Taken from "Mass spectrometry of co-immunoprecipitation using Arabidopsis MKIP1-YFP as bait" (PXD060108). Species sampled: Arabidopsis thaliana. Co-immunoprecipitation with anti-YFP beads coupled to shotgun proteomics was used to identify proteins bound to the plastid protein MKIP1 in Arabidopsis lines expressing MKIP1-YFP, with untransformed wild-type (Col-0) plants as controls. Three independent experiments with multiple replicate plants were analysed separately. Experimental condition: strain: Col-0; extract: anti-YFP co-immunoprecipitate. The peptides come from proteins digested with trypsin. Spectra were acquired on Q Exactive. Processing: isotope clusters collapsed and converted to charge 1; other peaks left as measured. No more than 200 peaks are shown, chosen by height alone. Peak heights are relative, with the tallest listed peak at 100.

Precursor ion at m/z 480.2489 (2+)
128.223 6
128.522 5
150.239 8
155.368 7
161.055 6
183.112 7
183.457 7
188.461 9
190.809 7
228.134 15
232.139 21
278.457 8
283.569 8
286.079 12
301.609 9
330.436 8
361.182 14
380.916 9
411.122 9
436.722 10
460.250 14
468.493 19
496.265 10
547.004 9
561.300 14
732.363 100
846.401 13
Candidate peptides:
- LNGNTVEGR (confidence 0.99)
Matched intensity: 52%
Backbone bonds with an ion: 6 of 8
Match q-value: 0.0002
Precursor neutral mass: 958.483 Da
Peak identities: y2 at 232.139; y3 at 361.182; y4 at 460.250; y5 at 561.300; y7 at 732.363; y8 at 846.401; b2 at 228.134